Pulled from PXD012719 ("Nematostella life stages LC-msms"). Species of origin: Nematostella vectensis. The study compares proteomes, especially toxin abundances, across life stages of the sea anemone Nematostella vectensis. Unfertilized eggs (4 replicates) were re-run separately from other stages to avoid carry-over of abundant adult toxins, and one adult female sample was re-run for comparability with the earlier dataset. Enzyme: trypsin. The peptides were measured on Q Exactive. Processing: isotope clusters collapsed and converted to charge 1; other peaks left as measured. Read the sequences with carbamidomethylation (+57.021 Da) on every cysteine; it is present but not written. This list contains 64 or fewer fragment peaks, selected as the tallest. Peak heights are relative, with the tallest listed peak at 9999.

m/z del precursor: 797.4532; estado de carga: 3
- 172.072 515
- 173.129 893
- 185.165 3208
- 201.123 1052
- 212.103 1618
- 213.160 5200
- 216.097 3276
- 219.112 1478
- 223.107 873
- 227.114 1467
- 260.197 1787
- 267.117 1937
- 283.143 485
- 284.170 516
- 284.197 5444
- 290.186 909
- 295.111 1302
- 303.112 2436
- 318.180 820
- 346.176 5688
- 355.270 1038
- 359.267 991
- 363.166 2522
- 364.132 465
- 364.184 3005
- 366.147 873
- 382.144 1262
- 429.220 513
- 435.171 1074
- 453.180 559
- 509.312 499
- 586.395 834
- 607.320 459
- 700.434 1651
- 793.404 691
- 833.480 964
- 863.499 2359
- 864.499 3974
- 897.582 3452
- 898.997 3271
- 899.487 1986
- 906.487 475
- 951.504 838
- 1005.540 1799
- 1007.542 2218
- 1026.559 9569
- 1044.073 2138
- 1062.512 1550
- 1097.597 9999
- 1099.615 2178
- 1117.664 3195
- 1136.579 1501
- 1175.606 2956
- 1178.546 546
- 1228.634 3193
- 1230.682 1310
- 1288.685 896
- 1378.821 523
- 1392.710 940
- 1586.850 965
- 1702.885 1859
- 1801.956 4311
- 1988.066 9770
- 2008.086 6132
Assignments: 2008.086 is y19, 284.197 is b3, 213.160 is b2, 898.997 is y17++, 185.165 is a2, 1175.606 is y10, 1062.512 is y9, 1586.850 is y15, 1288.685 is y11, 284.170 is y2
Top hit: VIAVPNPLGGALIIGQESITYHK
Assignment confidence: 0.90
Runners-up: n/a
Mass error: +0.4 ppm
Protein: DNA damage-binding protein 1 (NEMVEDRAFT_v1g241997, A7S0J1)
Position in protein: 218-240